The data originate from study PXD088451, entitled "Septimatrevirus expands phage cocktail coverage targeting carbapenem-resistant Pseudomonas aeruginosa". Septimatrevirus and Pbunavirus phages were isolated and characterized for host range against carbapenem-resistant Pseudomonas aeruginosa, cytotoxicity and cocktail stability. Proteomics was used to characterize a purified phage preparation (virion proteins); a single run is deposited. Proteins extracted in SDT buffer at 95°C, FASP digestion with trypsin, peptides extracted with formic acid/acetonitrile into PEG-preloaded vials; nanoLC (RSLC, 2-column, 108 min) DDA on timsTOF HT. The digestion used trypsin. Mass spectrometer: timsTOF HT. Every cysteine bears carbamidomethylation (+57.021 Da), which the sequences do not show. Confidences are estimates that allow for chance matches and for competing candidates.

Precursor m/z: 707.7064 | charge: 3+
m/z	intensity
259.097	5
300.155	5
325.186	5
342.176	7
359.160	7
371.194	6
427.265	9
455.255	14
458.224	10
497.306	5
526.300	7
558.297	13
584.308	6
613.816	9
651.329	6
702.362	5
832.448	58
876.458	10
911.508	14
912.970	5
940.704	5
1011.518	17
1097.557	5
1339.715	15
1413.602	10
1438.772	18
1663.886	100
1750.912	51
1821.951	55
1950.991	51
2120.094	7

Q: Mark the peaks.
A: 558.297 y5, 911.508 y8, 1097.557 y10, 613.816 y11^2, 1339.715 y12, 1438.772 y13, 1663.886 y15, 832.448 y15^2, 1750.912 y16, 1821.951 y17, 1950.991 y18, 1011.518 y19^2, 300.155 b3, 371.194 b4, 458.224 b5, 325.186 internal PQV, 359.160 internal AEAS

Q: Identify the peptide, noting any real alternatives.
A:
1. VAEASPQVLEGEPQKPQTGR [0.99]

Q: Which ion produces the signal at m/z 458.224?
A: You are looking at b5 at m/z 458.224, which corresponds to the first 5 residues (VAEAS), charge 1+.

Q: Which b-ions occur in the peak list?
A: b3, b4 and b5.

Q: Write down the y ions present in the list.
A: y5, y8, y10, y11, y12, y13, y15, y16, y17, y18 and y19.